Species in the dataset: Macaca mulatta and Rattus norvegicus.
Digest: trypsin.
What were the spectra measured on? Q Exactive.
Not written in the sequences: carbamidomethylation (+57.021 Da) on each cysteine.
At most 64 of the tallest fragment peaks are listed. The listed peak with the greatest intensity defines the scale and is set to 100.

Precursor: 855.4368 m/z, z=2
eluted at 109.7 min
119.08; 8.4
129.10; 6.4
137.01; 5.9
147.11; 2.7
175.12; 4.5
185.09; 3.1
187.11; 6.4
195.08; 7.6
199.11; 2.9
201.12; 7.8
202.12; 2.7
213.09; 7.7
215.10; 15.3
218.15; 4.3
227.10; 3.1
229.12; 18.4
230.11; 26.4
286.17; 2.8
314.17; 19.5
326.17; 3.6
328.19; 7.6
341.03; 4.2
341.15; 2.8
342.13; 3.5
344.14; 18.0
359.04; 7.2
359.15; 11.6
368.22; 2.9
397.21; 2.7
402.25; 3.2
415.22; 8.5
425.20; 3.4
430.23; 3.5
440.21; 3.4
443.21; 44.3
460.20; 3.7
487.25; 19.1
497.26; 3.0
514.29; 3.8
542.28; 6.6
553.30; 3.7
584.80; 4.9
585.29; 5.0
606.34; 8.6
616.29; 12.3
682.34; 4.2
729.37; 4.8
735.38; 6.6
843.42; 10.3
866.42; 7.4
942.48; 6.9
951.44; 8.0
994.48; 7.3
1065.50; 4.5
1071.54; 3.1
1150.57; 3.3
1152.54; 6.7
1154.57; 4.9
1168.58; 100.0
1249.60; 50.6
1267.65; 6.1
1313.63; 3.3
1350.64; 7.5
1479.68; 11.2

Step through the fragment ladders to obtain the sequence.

The precursor ion (m/z 855.4368, charge 2+) has a neutral mass of 1708.859 Da.

y series from the C-terminal end, starting value H2O + H+ (19.018):
y1 147.11: +128.09 = K
y2 218.15: +71.04 = A
y4 430.23: +212.08 = a gap consistent with D + P
y5 487.25: +57.02 = G
y6 616.29: +129.04 = E
y7 729.37: +113.08 = L/I
y8 843.42: +114.05 = N
y9 942.48: +99.06 = V
y10 1071.54: +129.06 = E
y11 1168.58: +97.04 = P
y12 1267.65: +99.07 = V
The whole peptide (MH+) lies 442.22 above the last y ion, matching a gap, left open

Series: b; read from: N-terminus; start: a proton (1.007):
b2 215.10: +214.09 = a gap consistent with D + V
b3 314.17: +99.07 = V
b4 443.21: +129.04 = E
b5 542.28: +99.07 = V

That gives [gap 214.09]VEVPEVNLEG[gap 212.08]AK; these steps do not settle the rest. I and L are not distinguished.

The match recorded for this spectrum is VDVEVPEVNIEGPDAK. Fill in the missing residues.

VD accounts for the 214.09 gap (calc. 214.095).
PD accounts for the 212.08 gap (calc. 212.080).
The peptide's calculated mass is 1708.852 Da.

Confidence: 99%
Peak annotations: 129.10 y1-H2O, 147.11 y1, 185.09 PD-CO internal, 187.11 a2, 199.11 PE-CO internal, 201.12 y2-NH3, 213.09 PD internal, 215.10 b2, 218.15 y2, 227.10 PE internal, 229.12 VE internal, 286.17 a3, 314.17 b3, 326.17 EVP internal, 328.19 VEV internal, 341.15 GPDA internal, 344.14 DVE internal, 397.21 IEGP internal, 415.22 a4, 425.20 b4-H2O, 430.23 y4, 440.21 PEVN internal, 443.21 b4, 487.25 y5, 514.29 a5, 542.28 b5, 553.30 PEVNI internal, 584.80 y11 2+, 585.29 y11 2+ 13C, 616.29 y6, 682.34 PEVNIE internal, 729.37 y7, 843.42 y8, 942.48 y9, 1071.54 y10, 1150.57 y11-H2O, 1168.58 y11, 1267.65 y12
Likely also present: TQETPSAQMEGFLNR/2 at m/z 854.90, with 175.12 y1, 230.11 b2, 359.15 b3, 402.25 y3, 460.20 b4, 606.34 y5, 735.38 y6, 866.42 y7, 994.48 y8, 1152.54 y10, 1249.60 y11, 1350.64 y12, 1479.68 y13